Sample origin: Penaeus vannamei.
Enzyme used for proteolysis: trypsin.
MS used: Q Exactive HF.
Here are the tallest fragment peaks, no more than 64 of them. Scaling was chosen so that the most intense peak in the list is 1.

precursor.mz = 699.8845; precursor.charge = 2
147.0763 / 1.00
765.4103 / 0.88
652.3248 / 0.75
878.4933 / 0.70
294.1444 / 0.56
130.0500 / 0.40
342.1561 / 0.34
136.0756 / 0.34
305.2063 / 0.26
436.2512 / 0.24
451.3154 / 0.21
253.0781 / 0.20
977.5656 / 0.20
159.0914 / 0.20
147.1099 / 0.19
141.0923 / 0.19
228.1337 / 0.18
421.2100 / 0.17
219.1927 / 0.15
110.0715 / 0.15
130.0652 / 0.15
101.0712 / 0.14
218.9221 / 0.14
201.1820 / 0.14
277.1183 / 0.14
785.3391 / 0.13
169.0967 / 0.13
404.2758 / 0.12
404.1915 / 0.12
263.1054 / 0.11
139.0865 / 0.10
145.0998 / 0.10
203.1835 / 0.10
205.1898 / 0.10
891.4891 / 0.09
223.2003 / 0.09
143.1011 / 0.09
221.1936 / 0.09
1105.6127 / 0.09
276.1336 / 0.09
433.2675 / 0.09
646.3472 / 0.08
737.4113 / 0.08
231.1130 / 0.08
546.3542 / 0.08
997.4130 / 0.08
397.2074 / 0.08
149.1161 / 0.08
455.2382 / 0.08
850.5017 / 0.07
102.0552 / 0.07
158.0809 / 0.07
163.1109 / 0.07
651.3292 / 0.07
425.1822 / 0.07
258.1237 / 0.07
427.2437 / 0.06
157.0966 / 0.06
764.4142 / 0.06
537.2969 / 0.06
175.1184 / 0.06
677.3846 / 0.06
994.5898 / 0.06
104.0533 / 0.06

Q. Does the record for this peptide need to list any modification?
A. Affirmative: an iTRAQ 8-plex tag on the N-terminus.

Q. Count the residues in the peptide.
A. 9 residues in total.

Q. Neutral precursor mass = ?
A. Result 1397.754 Da; calc: (m/z − 1.00728) × 2.

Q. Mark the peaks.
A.
y1 +Q 147.0763
y2 +F 294.1444
b1 +(itraq8)-M 436.2512
b2 +T 537.2969
b3 +D 652.3248
b4 +L 765.4103
b5 +I 878.4933
b6 +V 977.5656
b7 +Q 1105.6127
y1-NH3 130.0500
y2-H2O 276.1336
y2-NH3 277.1183
y3-H2O 404.1915
a4 737.4113
a5 850.5017
internal VQ 228.1337
imm. Q 101.0712
imm. M 104.0533

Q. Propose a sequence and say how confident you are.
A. (itraq8)-MTDLIVQFQ
Confidence: confident